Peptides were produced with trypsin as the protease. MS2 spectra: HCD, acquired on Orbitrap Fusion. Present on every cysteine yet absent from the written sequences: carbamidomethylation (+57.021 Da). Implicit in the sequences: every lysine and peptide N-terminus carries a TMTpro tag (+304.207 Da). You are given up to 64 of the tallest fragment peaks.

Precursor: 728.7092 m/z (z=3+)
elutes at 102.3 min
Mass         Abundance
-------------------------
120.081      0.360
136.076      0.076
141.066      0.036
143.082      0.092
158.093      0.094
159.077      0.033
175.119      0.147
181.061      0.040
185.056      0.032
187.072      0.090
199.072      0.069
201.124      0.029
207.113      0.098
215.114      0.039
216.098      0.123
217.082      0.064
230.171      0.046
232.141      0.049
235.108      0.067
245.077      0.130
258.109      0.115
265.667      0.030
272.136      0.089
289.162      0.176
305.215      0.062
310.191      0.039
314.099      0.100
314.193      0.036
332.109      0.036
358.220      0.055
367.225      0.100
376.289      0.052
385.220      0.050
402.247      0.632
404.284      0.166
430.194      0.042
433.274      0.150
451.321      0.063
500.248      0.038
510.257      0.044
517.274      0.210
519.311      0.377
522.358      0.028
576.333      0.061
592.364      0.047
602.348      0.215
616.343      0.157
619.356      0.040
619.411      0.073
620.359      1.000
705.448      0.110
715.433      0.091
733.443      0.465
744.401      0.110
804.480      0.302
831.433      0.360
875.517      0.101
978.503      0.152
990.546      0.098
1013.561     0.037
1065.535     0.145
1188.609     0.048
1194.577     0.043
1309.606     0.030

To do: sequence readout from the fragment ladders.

Precursor: m/z 728.7092; charge: 3+; neutral mass: 2183.106 Da.

y-ion ladder, read starting at the C-terminus, from H2O plus a proton (19.018):
y1 175.119: +156.101 = R
y2 232.141: +57.022 = G
y3 289.162: +57.021 = G
y4 402.247: +113.085 = L/I
y5 517.274: +115.027 = D
y6 616.343: +99.069 = V
y7 744.401: +128.058 = Q
y8 831.433: +87.032 = S
y9 978.503: +147.070 = F
y10 1065.535: +87.032 = S
y11 1194.577: +129.042 = E
y12 1309.606: +115.029 = D
Beyond the last y ion, up to the whole peptide (MH+): 874.51 = an unread stretch

Here is the b series, read from the N-terminus and starting from a proton (1.007):
b1 404.284: +403.277 = V with the terminal +304.21
b2 519.311: +115.027 = D
b3 620.359: +101.048 = T
b4 733.443: +113.084 = L/I
b5 804.480: +71.037 = A
b6 875.517: +71.037 = A
b7 990.546: +115.029 = D

Answer: the peptide is VDTIAADESFSQVDLGGR, with calculated mass 2183.103 Da. Note that the steps do not separate L from I.

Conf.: very high, 99%
Labelled peaks: 120.081 imm F | 143.082 AA internal | 158.093 y1-NH3 | 159.077 AD-CO internal | 175.119 y1 | 187.072 AD internal | 199.072 DT-H2O internal | 207.113 SF-CO internal | 215.114 y2-NH3 | 216.098 SQ internal | 217.082 DT internal | 232.141 y2 | 235.108 SF internal | 245.077 DE internal | 258.109 AAD internal | 272.136 y3-NH3 | 289.162 y3 | 305.215 whole tag | 314.099 DES-H2O internal | 332.109 DES internal | 376.289 a1 | 385.220 y4-NH3 | 402.247 y4 | 404.284 b1 | 430.194 SQVD internal | 500.248 y5-NH3 | 517.274 y5 | 519.311 b2 | 592.364 a3 | 602.348 b3-H2O | 616.343 y6 | 620.359 b3 | 705.448 a4 | 715.433 b4-H2O | 733.443 b4 | 744.401 y7 | 804.480 b5 | 831.433 y8 | 875.517 b6 | 978.503 y9 | 990.546 b7 | 1065.535 y10 | 1188.609 b9-H2O | 1194.577 y11 | 1309.606 y12